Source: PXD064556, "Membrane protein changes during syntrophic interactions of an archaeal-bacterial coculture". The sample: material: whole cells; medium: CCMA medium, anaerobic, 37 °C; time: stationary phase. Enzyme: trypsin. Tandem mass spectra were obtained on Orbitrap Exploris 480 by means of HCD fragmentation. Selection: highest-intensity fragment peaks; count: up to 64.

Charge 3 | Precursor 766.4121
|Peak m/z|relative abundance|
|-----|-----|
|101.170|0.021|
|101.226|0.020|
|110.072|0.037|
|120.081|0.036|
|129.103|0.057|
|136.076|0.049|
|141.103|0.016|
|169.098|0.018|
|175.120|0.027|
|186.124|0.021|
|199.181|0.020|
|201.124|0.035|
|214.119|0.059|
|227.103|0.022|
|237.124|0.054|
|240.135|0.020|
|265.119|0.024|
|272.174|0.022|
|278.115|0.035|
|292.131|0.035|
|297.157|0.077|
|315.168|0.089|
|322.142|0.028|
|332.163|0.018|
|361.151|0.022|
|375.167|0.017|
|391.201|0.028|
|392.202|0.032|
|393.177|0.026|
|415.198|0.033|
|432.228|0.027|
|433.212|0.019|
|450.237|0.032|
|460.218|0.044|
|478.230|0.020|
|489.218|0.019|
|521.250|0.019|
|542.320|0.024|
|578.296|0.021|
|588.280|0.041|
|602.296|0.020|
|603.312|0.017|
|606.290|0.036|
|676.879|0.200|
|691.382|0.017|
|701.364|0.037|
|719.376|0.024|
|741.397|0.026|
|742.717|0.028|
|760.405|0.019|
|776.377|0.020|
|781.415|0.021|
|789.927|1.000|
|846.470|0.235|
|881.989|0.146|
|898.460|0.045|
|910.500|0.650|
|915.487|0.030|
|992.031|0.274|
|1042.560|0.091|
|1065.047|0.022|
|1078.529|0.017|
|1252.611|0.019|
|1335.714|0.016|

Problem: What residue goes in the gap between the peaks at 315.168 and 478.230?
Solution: The residue mass of tyrosine (Y) is 163.063, which matches the gap of 163.062.

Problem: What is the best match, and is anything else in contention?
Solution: GGVTYGALPEPAAVVPFERNPR [firm, 99%]

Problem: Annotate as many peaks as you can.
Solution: immonium F (120.081), immonium Y (136.076), internal PA-CO (141.103), internal PA (169.098), y1 (175.120), a3 (186.124), internal VT (201.124), b3 (214.119), internal PE (227.103), internal TY-CO (237.124), internal PAA (240.135), internal TY (265.119), y2 (272.174), internal YGA (292.131), b4-H2O (297.157), b4 (315.168), internal TYG (322.142), internal TYGA (393.177), a5 (450.237), b5-H2O (460.218), b5 (478.230), y4 (542.320), a7 (578.296), b7-H2O (588.280), b7 (606.290), y12++ (676.879), a8 (691.382), b8-H2O (701.364), b8 (719.376), y13++ (741.397), prec-H2O+++ (760.405), y14-NH3++ (781.415), y14++ (789.927), y15++ (846.470), y16++ (881.989), y7-NH3 (898.460), y17++ (910.500), y7 (915.487), y18++ (992.031), y19++ (1042.560), y12-NH3 (1335.714)

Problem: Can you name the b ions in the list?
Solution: b3, b4, b5, b7 and b8.

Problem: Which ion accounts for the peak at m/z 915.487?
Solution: That peak, m/z 915.487, is y7: the last 7 residues (PFERNPR), charge 1+.

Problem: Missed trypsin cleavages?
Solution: Missed cleavages: 1; C-terminal to R19.